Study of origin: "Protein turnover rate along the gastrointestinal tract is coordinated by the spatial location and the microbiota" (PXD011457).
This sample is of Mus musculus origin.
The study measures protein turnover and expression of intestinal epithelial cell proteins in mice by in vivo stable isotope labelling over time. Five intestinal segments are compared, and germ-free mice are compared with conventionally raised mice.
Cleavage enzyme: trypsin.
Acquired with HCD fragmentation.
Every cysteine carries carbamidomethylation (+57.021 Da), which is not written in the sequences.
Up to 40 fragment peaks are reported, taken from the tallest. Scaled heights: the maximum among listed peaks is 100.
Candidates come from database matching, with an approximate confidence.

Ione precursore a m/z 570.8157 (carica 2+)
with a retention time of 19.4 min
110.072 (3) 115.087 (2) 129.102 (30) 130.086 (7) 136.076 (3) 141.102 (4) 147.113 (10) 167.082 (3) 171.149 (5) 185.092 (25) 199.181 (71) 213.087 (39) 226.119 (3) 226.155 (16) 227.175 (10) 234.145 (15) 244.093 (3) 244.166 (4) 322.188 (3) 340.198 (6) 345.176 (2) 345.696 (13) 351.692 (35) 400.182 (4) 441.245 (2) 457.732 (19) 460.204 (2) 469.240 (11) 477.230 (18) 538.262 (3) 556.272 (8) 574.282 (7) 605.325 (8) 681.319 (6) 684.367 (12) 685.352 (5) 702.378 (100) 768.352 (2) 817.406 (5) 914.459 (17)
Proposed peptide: LIPDPKNESK (99%)
Formula: C50H85N13O17
Calculated mass: 1139.6186 Da
Precursor mass error: -1.6 ppm
Share of listed intensity explained: 89%
Cleavages seen: 7 of 9
Precursor neutral mass: 1139.617 Da
Order not fixed by the main ion series: N7-E8
Interpreted peaks:
129.10  y1-18
130.09  y1-17
147.11  y1
185.09  internal PD-28
199.18  a2
213.09  internal PD
226.16  internal PK
227.18  b2
234.15  y2
244.09  internal NE
340.20  internal PKN
345.18  y3-18
351.69  y6^2
457.73  y8^2
460.20  y4-17
469.24  internal PKNE
477.23  y4
556.27  internal PKNES
605.33  y5
681.32  internal PDPKNE
684.37  y6-18
685.35  y6-17
702.38  y6
817.41  y7
914.46  y8